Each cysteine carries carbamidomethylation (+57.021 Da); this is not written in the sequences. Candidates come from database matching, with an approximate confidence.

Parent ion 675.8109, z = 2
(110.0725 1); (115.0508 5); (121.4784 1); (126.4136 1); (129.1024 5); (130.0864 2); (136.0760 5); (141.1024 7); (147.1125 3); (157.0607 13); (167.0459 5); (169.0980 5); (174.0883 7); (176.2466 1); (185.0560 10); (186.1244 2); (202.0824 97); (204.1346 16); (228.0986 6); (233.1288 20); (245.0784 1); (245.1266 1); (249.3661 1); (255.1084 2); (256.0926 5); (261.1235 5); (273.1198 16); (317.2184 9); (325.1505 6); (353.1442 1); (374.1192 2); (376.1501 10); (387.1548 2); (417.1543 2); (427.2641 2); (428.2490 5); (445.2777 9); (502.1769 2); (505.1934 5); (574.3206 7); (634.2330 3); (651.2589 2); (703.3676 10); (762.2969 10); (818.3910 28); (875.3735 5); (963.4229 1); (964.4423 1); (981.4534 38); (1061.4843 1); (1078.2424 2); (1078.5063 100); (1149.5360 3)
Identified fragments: 147.1125 [y1], 204.1346 [y2], 317.2184 [y3], 445.2777 [y4], 574.3206 [y5], 703.3676 [y6], 818.3910 [y7], 981.4534 [y8], 1078.5063 [y9], 1149.5360 [y10], 202.0824 [b2], 273.1198 [b3], 129.1024 [y1-H2O], 130.0864 [y1-NH3], 186.1244 [y2-H2O], 427.2641 [y4-H2O], 428.2490 [y4-NH3], 1061.4843 [y9-NH3], 185.0560 [b2-NH3], 255.1084 [b3-H2O], 256.0926 [b3-NH3], 353.1442 [b4-NH3], 174.0883 [a2], 245.1266 [a3], 141.1024 [int(AP-CO)], 169.0980 [int(AP)], 233.1288 [int(PY-CO)], 245.0784 [int(DE)], 261.1235 [int(PY)], 374.1192 [int(DEE)], 376.1501 [int(PYD)], 387.1548 [int(EEQ)], 502.1769 [int(DEEQ)], 505.1934 [int(PYDE)], 634.2330 [int(PYDEE)], 762.2969 [int(PYDEEQ)], 136.0760 [Imm-Y]
Potential peptides:
1. SNAPYDEEQLGK (confident)
Bonds covered: 10 of 11; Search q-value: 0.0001; Precursor neutral mass: 1349.607 Da

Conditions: Biological source: Verticillium dahliae JR2. Recorded for this sample: strain: JR2; material: mycelium; medium: potato dextrose medium; time: 72 h growth; extract: GFP-Trap affinity pull-down. The proteins were cleaved with trypsin. Analysis was carried out on Q Exactive HF. The peak lists were processed by MaxQuant, which moves fragments of known charge to their 1+ m/z.